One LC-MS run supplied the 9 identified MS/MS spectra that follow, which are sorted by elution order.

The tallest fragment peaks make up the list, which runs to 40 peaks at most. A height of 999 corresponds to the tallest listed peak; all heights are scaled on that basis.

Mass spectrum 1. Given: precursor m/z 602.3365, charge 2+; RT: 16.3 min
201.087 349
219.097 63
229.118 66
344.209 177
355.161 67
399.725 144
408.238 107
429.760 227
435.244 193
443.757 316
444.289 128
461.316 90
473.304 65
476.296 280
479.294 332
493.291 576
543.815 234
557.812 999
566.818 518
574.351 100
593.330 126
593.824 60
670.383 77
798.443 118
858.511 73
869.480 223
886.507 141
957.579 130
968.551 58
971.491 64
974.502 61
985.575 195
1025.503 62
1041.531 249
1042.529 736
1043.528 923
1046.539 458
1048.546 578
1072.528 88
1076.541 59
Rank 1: (tmtpro)-RPEQAVEA, probability 0.99
Mods: a TMTpro tag on the N-terminus
Elemental formula: C45[13C]7H87N13[15N]2O17
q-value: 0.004
Precursor neutral mass: 1202.658 Da
Termini: one end was not made by the enzyme
Peaks accounted for:
| m/z | ion |
|---|---|
| 201.087 | y2-H2O |
| 219.097 | y2 |
| 229.118 | internal VE |
| 355.161 | internal PEQ |
| 399.725 | b4-NH3^2 |
| 408.238 | b4^2 |
| 435.244 | b5-NH3^2 |
| 443.757 | b5^2 |
| 461.316 | b1 |
| 493.291 | b6^2 |
| 557.812 | b7^2 |
| 593.330 | p-H2O^2 |
| 593.824 | p-NH3^2 |
| 670.383 | b3-NH3 |
| 798.443 | b4-NH3 |
| 858.511 | a5 |
| 869.480 | b5-NH3 |
| 886.507 | b5 |
| 957.579 | a6 |
| 968.551 | b6-NH3 |
| 985.575 | b6 |

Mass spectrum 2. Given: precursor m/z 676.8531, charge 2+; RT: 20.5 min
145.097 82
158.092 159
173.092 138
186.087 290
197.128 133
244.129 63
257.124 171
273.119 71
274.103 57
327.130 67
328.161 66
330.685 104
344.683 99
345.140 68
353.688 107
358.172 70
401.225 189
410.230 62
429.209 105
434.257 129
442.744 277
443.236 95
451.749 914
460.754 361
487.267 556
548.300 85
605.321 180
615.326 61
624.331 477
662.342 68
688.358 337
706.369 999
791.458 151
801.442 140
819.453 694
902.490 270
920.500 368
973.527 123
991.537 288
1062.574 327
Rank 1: (tmtpro)-ENGTITAANAS, probability 0.99
Mods: a TMTpro tag on the N-terminus
Elemental formula: C49[13C]7H94N14[15N]2O22
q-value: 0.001
Precursor neutral mass: 1351.692 Da
Termini: one end was not made by the enzyme
Peaks accounted for:
| m/z | ion |
|---|---|
| 145.097 | internal TA-CO |
| 158.092 | internal AN-CO |
| 173.092 | internal TA |
| 186.087 | internal AN |
| 244.129 | internal TAA |
| 257.124 | internal AAN |
| 273.119 | y3-H2O |
| 274.103 | y3-NH3 |
| 328.161 | internal AANA |
| 345.140 | y4-NH3 |
| 358.172 | internal TAAN |
| 434.257 | b1 |
| 548.300 | b2 |
| 605.321 | b3 |
| 688.358 | b4-H2O |
| 706.369 | b4 |
| 791.458 | a5 |
| 801.442 | b5-H2O |
| 819.453 | b5 |
| 902.490 | b6-H2O |
| 920.500 | b6 |
| 973.527 | b7-H2O |
| 991.537 | b7 |
| 1062.574 | b8 |

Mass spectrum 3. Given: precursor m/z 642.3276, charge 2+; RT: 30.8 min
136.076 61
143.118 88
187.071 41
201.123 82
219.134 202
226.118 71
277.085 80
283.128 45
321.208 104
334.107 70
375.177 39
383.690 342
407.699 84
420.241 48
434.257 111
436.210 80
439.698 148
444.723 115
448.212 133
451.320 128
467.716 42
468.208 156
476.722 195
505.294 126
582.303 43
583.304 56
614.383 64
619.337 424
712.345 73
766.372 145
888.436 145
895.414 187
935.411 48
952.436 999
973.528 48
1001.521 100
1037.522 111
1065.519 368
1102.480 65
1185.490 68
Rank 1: (tmtpro)-EANM(ox)EGIVT, probability 0.99
Mods: a TMTpro tag on the N-terminus and oxidation on M4
Elemental formula: C47[13C]7H91N11[15N]2O20S
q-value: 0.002
Precursor neutral mass: 1282.641 Da
Termini: one end was not made by the enzyme
Peaks accounted for:
| m/z | ion |
|---|---|
| 187.071 | internal EG |
| 201.123 | y2-H2O |
| 219.134 | y2 |
| 277.085 | internal M(ox)E |
| 334.107 | internal M(ox)EG |
| 434.257 | b1 |
| 505.294 | b2 |
| 619.337 | b3 |
| 766.372 | b4 |
| 888.436 | b6-CH4SO |
| 895.414 | b5 |
| 935.411 | b6-NH3 |
| 952.436 | b6 |
| 1001.521 | b7-CH4SO |
| 1037.522 | a7 |
| 1065.519 | b7 |

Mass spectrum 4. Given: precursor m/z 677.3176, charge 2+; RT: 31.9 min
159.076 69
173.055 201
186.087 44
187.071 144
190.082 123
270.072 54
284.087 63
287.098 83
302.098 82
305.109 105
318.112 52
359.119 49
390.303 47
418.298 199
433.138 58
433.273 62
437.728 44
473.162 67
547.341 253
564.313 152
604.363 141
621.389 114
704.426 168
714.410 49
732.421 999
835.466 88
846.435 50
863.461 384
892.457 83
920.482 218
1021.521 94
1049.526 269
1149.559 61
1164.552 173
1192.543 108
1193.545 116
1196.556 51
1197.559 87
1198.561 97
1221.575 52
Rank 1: (tmtpro)-LEGQMGEDGN, probability 0.99
Mods: a TMTpro tag on the N-terminus
Elemental formula: C48[13C]7H89N13[15N]2O22S
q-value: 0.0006
Precursor neutral mass: 1352.621 Da
Termini: one end was not made by the enzyme
Peaks accounted for:
| m/z | ion |
|---|---|
| 159.076 | internal EG-CO |
| 173.055 | y2-NH3 |
| 186.087 | internal GQ |
| 187.071 | internal EG |
| 190.082 | y2 |
| 284.087 | internal GED-H2O |
| 287.098 | y3-H2O |
| 302.098 | internal GED |
| 305.109 | y3 |
| 318.112 | internal MGE |
| 359.119 | internal GEDG |
| 390.303 | a1 |
| 418.298 | b1 |
| 433.138 | internal MGED |
| 473.162 | y5-H2O |
| 547.341 | b2 |
| 604.363 | b3 |
| 704.426 | a4 |
| 714.410 | b4-H2O |
| 732.421 | b4 |
| 835.466 | a5 |
| 846.435 | b5-NH3 |
| 863.461 | b5 |
| 920.482 | b6 |
| 1049.526 | b7 |
| 1164.552 | b8 |
| 1221.575 | b9 |

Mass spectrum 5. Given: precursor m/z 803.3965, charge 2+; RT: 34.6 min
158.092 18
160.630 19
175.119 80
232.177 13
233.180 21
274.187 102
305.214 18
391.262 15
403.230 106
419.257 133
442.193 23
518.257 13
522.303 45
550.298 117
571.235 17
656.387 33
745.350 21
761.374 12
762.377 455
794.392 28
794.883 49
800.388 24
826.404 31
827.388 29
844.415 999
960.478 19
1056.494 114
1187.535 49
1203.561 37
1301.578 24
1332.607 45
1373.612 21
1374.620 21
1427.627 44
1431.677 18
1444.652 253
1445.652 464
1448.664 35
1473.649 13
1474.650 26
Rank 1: (tmtpro)-NMPDPTQDEVR, probability 0.99
Mods: a TMTpro tag on the N-terminus
Elemental formula: C60[13C]7H109N17[15N]2O24S
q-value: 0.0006
Precursor neutral mass: 1604.778 Da
Termini: one end was not made by the enzyme
Peaks accounted for:
| m/z | ion |
|---|---|
| 158.092 | y1-NH3 |
| 175.119 | y1 |
| 274.187 | y2 |
| 305.214 | whole tag |
| 391.262 | a1 |
| 403.230 | y3 |
| 419.257 | b1 |
| 442.193 | internal DPTQ |
| 518.257 | y4 |
| 522.303 | a2 |
| 550.298 | b2 |
| 571.235 | internal PTQDE |
| 745.350 | b4-NH3 |
| 762.377 | b4 |
| 794.392 | p-H2O^2 |
| 794.883 | p-NH3^2 |
| 826.404 | y7-H2O |
| 827.388 | y7-NH3 |
| 844.415 | y7 |
| 960.478 | b6 |
| 1056.494 | y9 |
| 1187.535 | y10 |
| 1203.561 | b8 |
| 1332.607 | b9 |
| 1431.677 | b10 |

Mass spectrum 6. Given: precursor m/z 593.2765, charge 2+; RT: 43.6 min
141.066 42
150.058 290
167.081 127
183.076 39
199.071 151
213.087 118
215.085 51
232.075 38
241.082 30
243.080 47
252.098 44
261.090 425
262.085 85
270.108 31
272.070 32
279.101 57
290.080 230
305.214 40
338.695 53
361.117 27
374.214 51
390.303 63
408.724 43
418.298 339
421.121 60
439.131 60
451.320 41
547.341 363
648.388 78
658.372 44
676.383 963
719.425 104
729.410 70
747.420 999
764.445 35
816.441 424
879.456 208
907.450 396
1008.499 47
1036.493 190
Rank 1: (tmtpro)-IEEAC(cam)EM, probability 0.99
Mods: a TMTpro tag on the N-terminus and carbamidomethylation on C5
Elemental formula: C42[13C]7H81N9[15N]2O18S2
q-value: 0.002
Precursor neutral mass: 1184.538 Da
Termini: one end was not made by the enzyme
Peaks accounted for:
| m/z | ion |
|---|---|
| 150.058 | y1 |
| 232.075 | internal AC(cam) |
| 261.090 | y2-H2O |
| 262.085 | internal C(cam)E-CO |
| 272.070 | internal C(cam)E-H2O |
| 279.101 | y2 |
| 290.080 | internal C(cam)E |
| 305.214 | whole tag |
| 361.117 | internal EAC(cam) |
| 390.303 | a1 |
| 418.298 | b1 |
| 421.121 | y3-H2O |
| 439.131 | y3 |
| 547.341 | b2 |
| 648.388 | a3 |
| 658.372 | b3-H2O |
| 676.383 | b3 |
| 719.425 | a4 |
| 729.410 | b4-H2O |
| 747.420 | b4 |
| 879.456 | a5 |
| 907.450 | b5 |
| 1008.499 | a6 |
| 1036.493 | b6 |

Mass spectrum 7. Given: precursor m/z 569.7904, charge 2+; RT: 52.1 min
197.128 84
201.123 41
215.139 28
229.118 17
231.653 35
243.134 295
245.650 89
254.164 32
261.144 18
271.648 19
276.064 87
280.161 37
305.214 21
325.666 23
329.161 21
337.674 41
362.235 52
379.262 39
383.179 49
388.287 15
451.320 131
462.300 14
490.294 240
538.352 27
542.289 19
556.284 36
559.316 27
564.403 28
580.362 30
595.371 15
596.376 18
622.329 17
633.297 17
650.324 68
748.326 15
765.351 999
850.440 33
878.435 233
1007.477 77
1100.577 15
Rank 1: (tmtpro)-GQC(cam)DLEL, probability 0.99
Mods: a TMTpro tag on the N-terminus and carbamidomethylation on C3
Elemental formula: C41[13C]7H80N10[15N]2O17S
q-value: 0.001
Precursor neutral mass: 1137.566 Da
Termini: one end was not made by the enzyme
Peaks accounted for:
| m/z | ion |
|---|---|
| 201.123 | internal DL-CO |
| 229.118 | internal DL |
| 243.134 | y2-H2O |
| 261.144 | y2 |
| 276.064 | internal C(cam)D |
| 305.214 | whole tag |
| 362.235 | b1 |
| 462.300 | a2 |
| 490.294 | b2 |
| 622.329 | a3 |
| 633.297 | b3-NH3 |
| 650.324 | b3 |
| 748.326 | b4-NH3 |
| 765.351 | b4 |
| 850.440 | a5 |
| 878.435 | b5 |
| 1007.477 | b6 |

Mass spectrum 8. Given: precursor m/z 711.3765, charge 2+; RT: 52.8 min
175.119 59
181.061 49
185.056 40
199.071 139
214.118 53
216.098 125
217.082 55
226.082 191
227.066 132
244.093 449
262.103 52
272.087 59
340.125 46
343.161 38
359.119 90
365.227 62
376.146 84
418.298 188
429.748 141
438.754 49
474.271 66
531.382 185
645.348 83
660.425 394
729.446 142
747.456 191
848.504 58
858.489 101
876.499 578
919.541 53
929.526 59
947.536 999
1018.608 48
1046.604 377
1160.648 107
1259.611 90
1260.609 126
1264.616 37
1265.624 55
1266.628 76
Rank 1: (tmtpro)-LLESEAVNEN, probability 0.99
Mods: a TMTpro tag on the N-terminus
Elemental formula: C54[13C]7H101N13[15N]2O23
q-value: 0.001
Precursor neutral mass: 1420.738 Da
Termini: one end was not made by the enzyme
Peaks accounted for:
| m/z | ion |
|---|---|
| 199.071 | internal ES-H2O |
| 214.118 | internal VN |
| 217.082 | internal ES |
| 244.093 | y2-H2O |
| 262.103 | y2 |
| 343.161 | internal VNE |
| 359.119 | y3-NH3 |
| 376.146 | y3 |
| 418.298 | b1 |
| 531.382 | b2 |
| 660.425 | b3 |
| 729.446 | b4-H2O |
| 747.456 | b4 |
| 848.504 | a5 |
| 858.489 | b5-H2O |
| 876.499 | b5 |
| 919.541 | a6 |
| 929.526 | b6-H2O |
| 947.536 | b6 |
| 1018.608 | a7 |
| 1046.604 | b7 |
| 1160.648 | b8 |

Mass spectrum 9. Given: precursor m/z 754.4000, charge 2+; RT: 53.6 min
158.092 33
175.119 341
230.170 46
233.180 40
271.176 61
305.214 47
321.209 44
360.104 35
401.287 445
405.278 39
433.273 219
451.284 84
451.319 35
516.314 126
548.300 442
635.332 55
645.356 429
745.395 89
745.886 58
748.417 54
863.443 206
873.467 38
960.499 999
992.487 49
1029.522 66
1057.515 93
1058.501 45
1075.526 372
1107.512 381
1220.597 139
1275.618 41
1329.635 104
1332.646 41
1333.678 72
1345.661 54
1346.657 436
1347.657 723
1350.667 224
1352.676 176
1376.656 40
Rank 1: (tmtpro)-QN(deam)SLDEDLIR, probability 0.99
Mods: a TMTpro tag on the N-terminus and deamidation on N2
Elemental formula: C57[13C]7H107N15[15N]2O24
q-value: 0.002
Precursor neutral mass: 1506.785 Da
Peaks accounted for:
| m/z | ion |
|---|---|
| 158.092 | y1-NH3 |
| 175.119 | y1 |
| 271.176 | y2-NH3 |
| 305.214 | whole tag |
| 360.104 | internal DED |
| 401.287 | y3 |
| 405.278 | a1 |
| 433.273 | b1 |
| 516.314 | y4 |
| 548.300 | b2 |
| 635.332 | b3 |
| 645.356 | y5 |
| 745.395 | p-H2O^2 |
| 745.886 | p-NH3^2 |
| 748.417 | b4 |
| 863.443 | b5 |
| 873.467 | y7 |
| 960.499 | y8 |
| 992.487 | b6 |
| 1057.515 | y9-H2O |
| 1058.501 | y9-NH3 |
| 1075.526 | y9 |
| 1107.512 | b7 |
| 1220.597 | b8 |
| 1333.678 | b9 |

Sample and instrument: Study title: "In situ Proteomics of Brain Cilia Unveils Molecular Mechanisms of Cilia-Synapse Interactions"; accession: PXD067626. In terms of species, the sample is from Mus musculus. Conditions of this sample: extract: streptavidin-enriched biotinylated proteins; fraction: fraction 1. Proteins were subjected to digestion with trypsin. Fragmentation mode: HCD.